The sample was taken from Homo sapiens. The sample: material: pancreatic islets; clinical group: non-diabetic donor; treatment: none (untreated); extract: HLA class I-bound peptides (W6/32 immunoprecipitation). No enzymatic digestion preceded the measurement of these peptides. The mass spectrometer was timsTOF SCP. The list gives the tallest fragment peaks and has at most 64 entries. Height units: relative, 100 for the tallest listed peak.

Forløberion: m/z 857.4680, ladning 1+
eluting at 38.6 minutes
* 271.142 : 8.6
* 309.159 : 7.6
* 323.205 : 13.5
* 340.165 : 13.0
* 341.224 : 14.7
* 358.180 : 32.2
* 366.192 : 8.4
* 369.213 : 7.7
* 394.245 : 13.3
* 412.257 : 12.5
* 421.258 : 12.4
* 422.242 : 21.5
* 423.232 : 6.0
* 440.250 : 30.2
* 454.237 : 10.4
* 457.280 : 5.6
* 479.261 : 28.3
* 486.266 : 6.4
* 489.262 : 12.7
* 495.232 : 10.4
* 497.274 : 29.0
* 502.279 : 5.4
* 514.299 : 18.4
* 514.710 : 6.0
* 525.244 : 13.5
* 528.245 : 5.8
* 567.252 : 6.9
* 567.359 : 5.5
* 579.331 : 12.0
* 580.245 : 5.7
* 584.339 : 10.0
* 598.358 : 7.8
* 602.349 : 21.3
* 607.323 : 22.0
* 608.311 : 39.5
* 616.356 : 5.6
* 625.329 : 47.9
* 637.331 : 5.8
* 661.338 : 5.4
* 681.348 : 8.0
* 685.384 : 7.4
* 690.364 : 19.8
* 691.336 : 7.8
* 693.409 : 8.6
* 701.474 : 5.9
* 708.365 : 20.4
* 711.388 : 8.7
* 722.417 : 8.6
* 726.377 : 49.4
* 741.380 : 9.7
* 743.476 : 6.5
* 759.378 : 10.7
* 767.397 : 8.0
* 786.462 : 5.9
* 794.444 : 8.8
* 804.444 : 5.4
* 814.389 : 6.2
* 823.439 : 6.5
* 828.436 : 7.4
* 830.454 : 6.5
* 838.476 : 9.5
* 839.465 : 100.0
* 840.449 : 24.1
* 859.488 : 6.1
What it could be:
1. GPTLAGQTL, probability 99%
PTMs: none | Chemical formula: C37H64N10O13 | Share of listed intensity explained: 49% | Bonds covered: 6 of 8 | Species: Homo sapiens | Precursor neutral mass: 856.461 Da | Residues the ladder does not order: G1-T3
Identified fragments:
839.465,p-H2O
726.377,b8
625.329,b7
440.250,b5
497.274,b6
479.261,b6-H2O
840.449,p-NH3
607.323,b7-H2O
422.242,b5-H2O
602.349,y6
708.365,b8-H2O
489.262,y5
412.257,a5
584.339,y6-H2O
369.213,b4
685.384,y7-H2O